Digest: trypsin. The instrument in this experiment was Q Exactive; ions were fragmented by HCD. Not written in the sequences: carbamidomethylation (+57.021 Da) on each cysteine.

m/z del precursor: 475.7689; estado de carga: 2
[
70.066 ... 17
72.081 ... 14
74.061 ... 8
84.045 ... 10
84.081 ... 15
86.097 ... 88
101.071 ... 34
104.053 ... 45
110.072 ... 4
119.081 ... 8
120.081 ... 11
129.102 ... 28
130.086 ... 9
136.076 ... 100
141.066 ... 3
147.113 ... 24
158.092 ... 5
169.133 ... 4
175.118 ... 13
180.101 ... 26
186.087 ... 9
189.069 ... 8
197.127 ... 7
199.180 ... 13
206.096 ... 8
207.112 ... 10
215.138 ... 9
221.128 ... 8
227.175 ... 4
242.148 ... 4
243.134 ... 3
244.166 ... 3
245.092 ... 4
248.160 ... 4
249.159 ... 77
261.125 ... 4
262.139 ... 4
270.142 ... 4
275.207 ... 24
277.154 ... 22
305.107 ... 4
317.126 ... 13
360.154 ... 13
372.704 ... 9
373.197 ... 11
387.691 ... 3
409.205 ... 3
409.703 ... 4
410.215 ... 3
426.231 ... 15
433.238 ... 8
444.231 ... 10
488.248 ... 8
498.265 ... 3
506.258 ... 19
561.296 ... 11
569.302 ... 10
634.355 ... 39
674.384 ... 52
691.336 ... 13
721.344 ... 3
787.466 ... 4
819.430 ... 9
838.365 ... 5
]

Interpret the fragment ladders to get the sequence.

The uncharged mass of the precursor at m/z 475.7689 (2+) is 949.523 Da.

y ions read from the C-terminal end; the starting point is water plus a proton (19.018):
y1 147.113: +128.095 = K
y2 248.160: +101.047 = T
y4 433.238: +185.078 = a gap that could be A + N, or G + Q
y5 561.296: +128.058 = Q
y6 674.384: +113.088 = L/I
y7 787.466: +113.082 = L/I
From the last y ion up to MH+: 163.06 = Y

Combined: YLLQ[185.078 Da]TK. These steps give only the mass of each gap. Mass does not tell L from I, so L stands for either.

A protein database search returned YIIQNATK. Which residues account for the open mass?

- NA: calculated 185.080, observed 185.078
Whole peptide: calculated 949.523 Da, measured 949.523.

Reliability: high
Identified fragments:
ion	m/z
y1	147.113
y2	248.160
y4	433.238
y5	561.296
y6	674.384
y7	787.466
b2	277.154
y1-H2O	129.102
y1-NH3	130.086
a2	249.159
int(NA-CO)	158.092
int(NA)	186.087
int(II-CO)	199.180
int(II)	227.175
int(IQ)	242.148
T immonium	74.061
Q-NH3 immonium	84.045
K-NH3 immonium	84.081
L/I immonium	86.097
Q immonium	101.071
Y immonium	136.076